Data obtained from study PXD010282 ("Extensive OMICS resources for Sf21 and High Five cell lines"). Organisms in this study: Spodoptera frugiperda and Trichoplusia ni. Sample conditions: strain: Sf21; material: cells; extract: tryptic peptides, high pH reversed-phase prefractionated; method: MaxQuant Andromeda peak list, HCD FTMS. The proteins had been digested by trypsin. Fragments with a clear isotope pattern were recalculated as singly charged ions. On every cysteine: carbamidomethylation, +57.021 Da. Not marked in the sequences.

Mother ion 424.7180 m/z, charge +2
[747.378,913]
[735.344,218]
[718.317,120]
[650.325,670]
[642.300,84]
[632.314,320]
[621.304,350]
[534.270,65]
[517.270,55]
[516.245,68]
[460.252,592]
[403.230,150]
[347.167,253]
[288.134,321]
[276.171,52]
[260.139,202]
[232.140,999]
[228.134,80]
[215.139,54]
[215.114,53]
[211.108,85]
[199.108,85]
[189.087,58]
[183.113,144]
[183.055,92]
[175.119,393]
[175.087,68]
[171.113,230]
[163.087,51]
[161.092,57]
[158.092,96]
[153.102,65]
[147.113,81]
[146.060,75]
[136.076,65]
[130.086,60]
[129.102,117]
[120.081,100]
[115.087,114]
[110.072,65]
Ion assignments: y1 = 175.119 | y2 = 232.140 | y3 = 347.167 | y4 = 460.252 | y5 = 650.325 | y6 = 747.378 | b2 = 199.108 | y1-NH3 = 158.092 | y2-NH3 = 215.114 | y5-H2O = 632.314 | a2 = 171.113 | int(PW[+3.9949]-CO) = 260.139 | int(PW[+3.9949]) = 288.134 | int(PW[+3.9949]LD) = 516.245
Proposed peptides:
1. TPW[+3.9949]LDGR, probability 90%
Modifications: oxidation to kynurenine on W3; Monoisotopic mass: 847.4188 Da; Error: +3.1 ppm; Share of listed intensity explained: 67%; Protein match: Peptidyl-prolyl cis-trans isomerase (LOC118266399, A0A2H1VPI2); Precursor neutral mass: 847.421 Da
Probable second peptide in the scan: LNSMLDR (2+), giving b2 = 228.134 | y3 = 403.230 | y4 = 534.270 | y5 = 621.304 | y6 = 735.344